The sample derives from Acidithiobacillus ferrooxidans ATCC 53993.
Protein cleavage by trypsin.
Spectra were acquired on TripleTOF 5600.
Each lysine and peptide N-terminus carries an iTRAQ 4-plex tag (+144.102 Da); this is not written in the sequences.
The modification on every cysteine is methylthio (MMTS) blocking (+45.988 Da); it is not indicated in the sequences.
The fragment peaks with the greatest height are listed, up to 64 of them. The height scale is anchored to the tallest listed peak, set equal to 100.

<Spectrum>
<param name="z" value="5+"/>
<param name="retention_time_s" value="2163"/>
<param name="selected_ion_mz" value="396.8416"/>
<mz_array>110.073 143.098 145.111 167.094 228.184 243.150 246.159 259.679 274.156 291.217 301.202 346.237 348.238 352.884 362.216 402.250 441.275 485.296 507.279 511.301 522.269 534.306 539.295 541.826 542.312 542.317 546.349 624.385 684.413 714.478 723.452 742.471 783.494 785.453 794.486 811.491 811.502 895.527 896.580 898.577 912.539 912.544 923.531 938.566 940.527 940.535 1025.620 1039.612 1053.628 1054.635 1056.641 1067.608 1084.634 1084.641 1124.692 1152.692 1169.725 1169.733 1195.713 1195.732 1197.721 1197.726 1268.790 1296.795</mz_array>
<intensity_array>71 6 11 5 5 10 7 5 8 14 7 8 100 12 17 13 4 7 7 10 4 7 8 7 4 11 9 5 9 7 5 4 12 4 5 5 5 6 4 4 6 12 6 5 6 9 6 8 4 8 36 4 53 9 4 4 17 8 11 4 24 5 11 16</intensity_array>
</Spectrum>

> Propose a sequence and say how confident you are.
EKPVRGEIVAAGHGK
Probability: 99%

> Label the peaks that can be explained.
y1 +K 291.217
y2 +G 348.238
y3 +H 485.296
y3^2+ 243.150
y4 +G 542.317
b1 +E 274.156
b2 +K 546.349
b4 +PV 742.471
b5 +R 898.577
b7 +GE 1084.634
b7^3+ 362.216
b8 +I 1197.721
b9 +V 1296.795
b10^2+ +A 684.413
b5-17^2+ 441.275
b6-17 938.566
b7-17 1067.608
b7-17^2+ 534.306
a1 246.159
a4 714.478
a7 1056.641
a8 1169.725
a9 1268.790
int PVRGE 539.295
immonium H 110.073
cleaved tag 145.111